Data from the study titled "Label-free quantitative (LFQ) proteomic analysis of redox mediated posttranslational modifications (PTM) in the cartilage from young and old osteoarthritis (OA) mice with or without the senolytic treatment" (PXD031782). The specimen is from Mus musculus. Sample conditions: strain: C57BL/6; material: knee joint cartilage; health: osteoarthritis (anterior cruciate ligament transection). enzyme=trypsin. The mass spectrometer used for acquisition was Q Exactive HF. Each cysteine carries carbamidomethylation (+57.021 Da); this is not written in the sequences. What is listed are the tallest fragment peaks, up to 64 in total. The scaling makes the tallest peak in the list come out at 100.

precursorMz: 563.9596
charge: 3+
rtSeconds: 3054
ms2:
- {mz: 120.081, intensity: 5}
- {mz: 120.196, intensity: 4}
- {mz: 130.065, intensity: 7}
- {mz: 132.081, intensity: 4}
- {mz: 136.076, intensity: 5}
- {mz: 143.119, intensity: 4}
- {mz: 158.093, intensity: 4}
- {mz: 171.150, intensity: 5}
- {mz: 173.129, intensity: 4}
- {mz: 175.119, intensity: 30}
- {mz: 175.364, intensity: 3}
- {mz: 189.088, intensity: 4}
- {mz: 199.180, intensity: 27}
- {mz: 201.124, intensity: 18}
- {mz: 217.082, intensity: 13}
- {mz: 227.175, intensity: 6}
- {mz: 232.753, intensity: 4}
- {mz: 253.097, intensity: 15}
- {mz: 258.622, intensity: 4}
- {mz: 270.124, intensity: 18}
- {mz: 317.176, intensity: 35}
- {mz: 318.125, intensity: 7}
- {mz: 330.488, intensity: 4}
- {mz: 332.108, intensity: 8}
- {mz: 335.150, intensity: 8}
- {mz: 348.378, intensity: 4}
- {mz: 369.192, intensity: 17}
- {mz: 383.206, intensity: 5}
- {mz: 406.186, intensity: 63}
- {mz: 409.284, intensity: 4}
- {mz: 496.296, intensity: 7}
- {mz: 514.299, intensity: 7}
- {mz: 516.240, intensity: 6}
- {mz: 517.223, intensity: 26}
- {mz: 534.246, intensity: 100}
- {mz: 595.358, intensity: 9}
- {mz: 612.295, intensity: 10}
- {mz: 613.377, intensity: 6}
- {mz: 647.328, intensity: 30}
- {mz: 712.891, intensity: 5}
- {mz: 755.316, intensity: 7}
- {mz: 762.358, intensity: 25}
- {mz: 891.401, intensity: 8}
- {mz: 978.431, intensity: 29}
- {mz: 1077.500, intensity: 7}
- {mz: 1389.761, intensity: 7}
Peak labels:
y1-NH3+ 158.09
internal TV-CO 173.13
y1+ 175.12
internal SE-CO 189.09
a2+ 199.18
internal TV 201.12
internal SE 217.08
b2+ 227.18
y2-NH3+ 318.13
internal SED 332.11
y2+ 335.15
y3+ 406.19
b4-H2O+ 496.30
b4+ 514.30
y4-NH3+ 517.22
y4+ 534.25
b5-H2O+ 595.36
b5+ 613.38
y5+ 647.33
y6+ 762.36
y7+ 891.40
y8+ 978.43
y9+ 1077.50
Candidates:
1. LLWTVVSEDIQACR [99%]
Modifications: only the fixed ones
Share of listed intensity explained: 71%
Bonds covered: 11 of 13
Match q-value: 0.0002
Protein's organism: Mus musculus